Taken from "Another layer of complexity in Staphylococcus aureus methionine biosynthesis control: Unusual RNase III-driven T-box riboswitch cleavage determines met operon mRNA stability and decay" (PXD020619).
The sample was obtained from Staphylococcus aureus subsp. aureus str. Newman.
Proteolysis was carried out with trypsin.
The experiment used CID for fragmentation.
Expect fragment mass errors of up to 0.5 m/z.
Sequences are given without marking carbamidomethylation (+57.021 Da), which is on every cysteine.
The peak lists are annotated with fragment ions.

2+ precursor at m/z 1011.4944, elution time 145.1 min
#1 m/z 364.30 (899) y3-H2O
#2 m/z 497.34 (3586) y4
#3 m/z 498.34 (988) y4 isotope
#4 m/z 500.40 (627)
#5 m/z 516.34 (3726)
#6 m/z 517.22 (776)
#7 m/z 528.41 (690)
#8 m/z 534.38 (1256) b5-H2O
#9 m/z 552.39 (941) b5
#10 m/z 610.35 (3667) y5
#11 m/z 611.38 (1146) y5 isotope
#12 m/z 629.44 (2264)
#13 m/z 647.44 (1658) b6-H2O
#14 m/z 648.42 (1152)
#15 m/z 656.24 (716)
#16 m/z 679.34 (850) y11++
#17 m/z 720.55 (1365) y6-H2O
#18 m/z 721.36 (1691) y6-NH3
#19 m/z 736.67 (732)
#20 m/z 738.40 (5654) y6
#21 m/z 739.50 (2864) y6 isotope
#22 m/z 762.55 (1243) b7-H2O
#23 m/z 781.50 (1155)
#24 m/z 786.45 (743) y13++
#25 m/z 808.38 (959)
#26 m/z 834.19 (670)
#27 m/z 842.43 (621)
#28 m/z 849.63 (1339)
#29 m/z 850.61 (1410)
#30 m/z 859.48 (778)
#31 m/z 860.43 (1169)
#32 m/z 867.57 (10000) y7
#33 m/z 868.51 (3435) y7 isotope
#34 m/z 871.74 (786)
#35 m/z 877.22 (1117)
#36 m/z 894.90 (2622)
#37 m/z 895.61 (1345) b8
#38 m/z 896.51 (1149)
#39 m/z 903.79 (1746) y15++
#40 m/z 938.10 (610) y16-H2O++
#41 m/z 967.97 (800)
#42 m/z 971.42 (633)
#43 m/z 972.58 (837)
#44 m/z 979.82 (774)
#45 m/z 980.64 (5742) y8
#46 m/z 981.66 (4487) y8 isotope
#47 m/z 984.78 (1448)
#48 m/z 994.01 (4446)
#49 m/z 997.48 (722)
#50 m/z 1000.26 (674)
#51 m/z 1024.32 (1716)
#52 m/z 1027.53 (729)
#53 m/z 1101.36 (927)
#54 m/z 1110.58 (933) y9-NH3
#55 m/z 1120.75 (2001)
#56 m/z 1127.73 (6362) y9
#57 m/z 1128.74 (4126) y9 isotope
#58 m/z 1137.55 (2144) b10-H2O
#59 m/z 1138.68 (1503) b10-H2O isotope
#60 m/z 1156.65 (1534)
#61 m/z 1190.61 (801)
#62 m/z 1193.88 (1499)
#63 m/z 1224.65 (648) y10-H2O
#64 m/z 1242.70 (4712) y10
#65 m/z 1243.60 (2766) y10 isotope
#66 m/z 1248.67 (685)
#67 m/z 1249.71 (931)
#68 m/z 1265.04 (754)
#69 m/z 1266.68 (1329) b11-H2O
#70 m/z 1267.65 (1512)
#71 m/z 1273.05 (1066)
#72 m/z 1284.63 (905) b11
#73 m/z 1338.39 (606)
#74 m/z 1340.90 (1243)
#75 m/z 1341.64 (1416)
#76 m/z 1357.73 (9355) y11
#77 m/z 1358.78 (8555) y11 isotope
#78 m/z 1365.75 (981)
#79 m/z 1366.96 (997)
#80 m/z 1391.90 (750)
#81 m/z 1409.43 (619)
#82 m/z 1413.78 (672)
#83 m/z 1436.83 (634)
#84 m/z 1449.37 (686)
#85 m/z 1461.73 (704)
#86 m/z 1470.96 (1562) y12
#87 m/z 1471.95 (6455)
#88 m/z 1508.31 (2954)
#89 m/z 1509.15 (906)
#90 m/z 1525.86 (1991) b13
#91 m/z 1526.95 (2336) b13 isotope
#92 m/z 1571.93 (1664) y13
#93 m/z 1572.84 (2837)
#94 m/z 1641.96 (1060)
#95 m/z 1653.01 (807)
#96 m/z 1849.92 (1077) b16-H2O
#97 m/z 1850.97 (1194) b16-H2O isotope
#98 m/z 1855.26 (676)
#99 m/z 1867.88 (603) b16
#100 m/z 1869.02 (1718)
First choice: ESSFTLDDFLEQLDQVK(+8) (confidence 0.99)
Calculated monoisotopic mass: 2020.9721 Da
Error: +1.1 ppm
Explained intensity: 59%
Protein match: Signal recognition particle protein (ffh, A0A0H3K7R7)
Measured neutral mass: 2020.974 Da
Order not shown by the fragments: E1-S2, S3-F4, D14-V16